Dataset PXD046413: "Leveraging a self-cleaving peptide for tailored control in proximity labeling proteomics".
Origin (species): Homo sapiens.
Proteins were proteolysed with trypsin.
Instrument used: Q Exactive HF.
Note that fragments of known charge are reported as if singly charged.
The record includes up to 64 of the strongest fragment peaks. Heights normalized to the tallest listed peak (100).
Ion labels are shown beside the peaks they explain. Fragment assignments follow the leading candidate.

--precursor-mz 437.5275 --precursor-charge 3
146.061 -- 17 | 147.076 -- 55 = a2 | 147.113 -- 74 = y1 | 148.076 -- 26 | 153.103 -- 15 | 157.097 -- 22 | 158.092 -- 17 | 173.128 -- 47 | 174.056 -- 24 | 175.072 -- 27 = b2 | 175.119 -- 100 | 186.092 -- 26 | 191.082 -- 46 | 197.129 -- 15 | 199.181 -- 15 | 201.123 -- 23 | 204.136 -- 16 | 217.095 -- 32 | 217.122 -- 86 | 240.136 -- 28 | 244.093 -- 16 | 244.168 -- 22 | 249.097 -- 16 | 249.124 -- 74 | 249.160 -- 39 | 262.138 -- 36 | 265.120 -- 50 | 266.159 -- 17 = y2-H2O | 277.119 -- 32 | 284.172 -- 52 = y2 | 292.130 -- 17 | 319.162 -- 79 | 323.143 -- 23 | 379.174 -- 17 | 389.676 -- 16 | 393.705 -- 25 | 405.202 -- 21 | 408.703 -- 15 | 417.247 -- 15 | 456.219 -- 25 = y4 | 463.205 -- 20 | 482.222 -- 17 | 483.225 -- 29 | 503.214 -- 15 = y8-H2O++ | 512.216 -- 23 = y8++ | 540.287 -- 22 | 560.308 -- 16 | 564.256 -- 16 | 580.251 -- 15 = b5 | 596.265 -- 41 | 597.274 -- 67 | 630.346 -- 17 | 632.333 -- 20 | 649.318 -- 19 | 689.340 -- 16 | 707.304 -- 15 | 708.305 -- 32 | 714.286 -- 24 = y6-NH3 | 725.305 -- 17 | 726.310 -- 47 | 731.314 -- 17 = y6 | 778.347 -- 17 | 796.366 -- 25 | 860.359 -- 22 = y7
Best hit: SSLYEQM[+15.9949]GDHK
Probability: 0.99
Chemical formula: C54H83N15O21S
Error: -0.1 ppm
Matched intensity: 19%
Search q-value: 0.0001
Protein match: General transcription factor 3C polypeptide 3 (GTF3C3, Q9Y5Q9)
Position in protein: 258-268
Protein's organism: Homo sapiens
Stretches of unproven order: Q6-M7, G8-D9